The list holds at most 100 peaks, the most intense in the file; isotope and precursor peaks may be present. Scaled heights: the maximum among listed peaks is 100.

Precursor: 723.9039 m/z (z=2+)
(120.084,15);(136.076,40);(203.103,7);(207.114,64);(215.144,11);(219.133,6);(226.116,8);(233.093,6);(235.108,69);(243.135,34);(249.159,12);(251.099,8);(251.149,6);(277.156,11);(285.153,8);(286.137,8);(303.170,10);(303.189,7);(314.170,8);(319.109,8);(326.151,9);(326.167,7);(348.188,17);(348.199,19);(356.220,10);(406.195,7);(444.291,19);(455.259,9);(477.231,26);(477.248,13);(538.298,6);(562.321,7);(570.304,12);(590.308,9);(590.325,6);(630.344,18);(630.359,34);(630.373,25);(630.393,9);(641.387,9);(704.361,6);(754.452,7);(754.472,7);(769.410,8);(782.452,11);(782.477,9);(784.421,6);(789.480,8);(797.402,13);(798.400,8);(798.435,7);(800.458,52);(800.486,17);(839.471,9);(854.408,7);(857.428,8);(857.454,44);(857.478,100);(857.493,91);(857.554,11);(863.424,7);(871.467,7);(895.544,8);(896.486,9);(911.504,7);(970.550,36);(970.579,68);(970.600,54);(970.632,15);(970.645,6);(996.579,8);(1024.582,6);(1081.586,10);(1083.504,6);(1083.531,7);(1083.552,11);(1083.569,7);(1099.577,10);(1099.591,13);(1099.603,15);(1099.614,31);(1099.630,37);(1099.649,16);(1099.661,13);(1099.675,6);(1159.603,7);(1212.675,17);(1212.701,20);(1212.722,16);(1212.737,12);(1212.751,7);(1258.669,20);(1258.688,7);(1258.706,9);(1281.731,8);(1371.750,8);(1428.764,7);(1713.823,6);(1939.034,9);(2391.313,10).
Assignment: AYLELGGLGERVLG, probability 99%
Mods: none; Formula: C65H107N17O20; Precursor error: +3.7 ppm; Bonds covered: 11 of 13; Neutral mass: 1445.793 Da; Order not fixed by the main ion series: A1-Y2, G9-E10
Assigned peaks:
  444.29 y4
  630.36 y6
  800.46 y8
  857.48 y9
  970.58 y10
  1099.61 y11
  1212.70 y12
  235.11 b2
  348.19 b3
  477.23 b4
  590.33 b5
  704.36 b7
  1159.60 b11
  1258.69 b12
  1371.75 b13
  782.45 y8-H2O
  839.47 y9-H2O
  1081.59 y11-H2O
  207.11 a2
  562.32 a5
  285.15 internal GGLG
  356.22 internal LEL
  406.20 internal YLE
  136.08 imm(Y)

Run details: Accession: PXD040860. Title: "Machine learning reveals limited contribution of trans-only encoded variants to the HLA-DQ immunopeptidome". This sample is of Homo sapiens origin. The peptides were analyzed without enzymatic digestion. Instrument | TripleTOF 5600.